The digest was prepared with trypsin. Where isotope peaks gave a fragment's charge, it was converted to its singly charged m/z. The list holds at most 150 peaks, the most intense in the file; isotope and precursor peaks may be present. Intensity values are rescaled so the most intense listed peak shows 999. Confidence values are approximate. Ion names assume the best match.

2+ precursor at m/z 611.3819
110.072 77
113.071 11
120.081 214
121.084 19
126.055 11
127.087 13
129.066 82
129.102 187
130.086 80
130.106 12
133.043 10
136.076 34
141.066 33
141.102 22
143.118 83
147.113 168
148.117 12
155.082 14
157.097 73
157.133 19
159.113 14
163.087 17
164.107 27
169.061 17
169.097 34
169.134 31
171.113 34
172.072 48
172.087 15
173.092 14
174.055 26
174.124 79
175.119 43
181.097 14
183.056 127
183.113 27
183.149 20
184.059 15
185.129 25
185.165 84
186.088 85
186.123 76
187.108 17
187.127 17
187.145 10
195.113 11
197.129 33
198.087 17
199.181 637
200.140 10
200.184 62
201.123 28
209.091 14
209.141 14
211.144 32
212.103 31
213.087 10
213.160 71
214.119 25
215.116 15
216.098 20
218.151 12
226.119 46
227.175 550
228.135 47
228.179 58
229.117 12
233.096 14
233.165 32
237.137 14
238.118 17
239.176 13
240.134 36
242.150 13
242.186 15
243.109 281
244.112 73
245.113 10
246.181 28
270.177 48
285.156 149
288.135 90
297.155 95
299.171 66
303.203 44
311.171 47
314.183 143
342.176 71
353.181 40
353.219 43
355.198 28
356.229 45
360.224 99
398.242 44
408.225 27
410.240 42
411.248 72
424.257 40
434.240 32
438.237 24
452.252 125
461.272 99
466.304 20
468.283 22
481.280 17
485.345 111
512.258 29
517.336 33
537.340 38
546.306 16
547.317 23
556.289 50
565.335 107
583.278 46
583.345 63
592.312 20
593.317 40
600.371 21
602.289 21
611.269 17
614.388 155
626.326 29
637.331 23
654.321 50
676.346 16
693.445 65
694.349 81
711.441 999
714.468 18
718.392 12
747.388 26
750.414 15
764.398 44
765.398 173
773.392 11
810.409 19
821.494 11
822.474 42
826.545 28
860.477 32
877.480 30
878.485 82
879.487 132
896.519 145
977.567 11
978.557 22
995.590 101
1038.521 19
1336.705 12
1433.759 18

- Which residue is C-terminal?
  The residue is lysine (K).

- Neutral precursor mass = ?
  Taking the proton mass 1.00728 off the m/z and then multiplying by 2 gives 1220.749 Da.

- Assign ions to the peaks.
  129.102 → y1-H2O
130.086 → y1-NH3
130.106 → y1-H2O isotope
147.113 → y1
148.117 → y1 isotope
199.181 → a2
200.184 → a2 isotope
227.175 → b2
228.179 → b2 isotope
242.186 → y2-H2O
285.156 → int(VGQ)
353.181 → int(PPGT)
355.198 → int(PGTV)
398.242 → int(LVGQ)
411.248 → y8-H2O 2+
452.252 → int(PPGTV)
468.283 → int(PGTVI)
517.336 → y5
565.335 → int(PPGTVI)
614.388 → y6
711.441 → y7
821.494 → y8-H2O
822.474 → y8-NH3
879.487 → y9-NH3
896.519 → y9
978.557 → y10-NH3
995.590 → y10

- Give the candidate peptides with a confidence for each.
  #1 LLVGQPPGTVIK (firm, 99%)

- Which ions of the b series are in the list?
  b2.

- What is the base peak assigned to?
  Peak at m/z 711.441, assigned y7: the last 7 residues (PPGTVIK), charge 1+.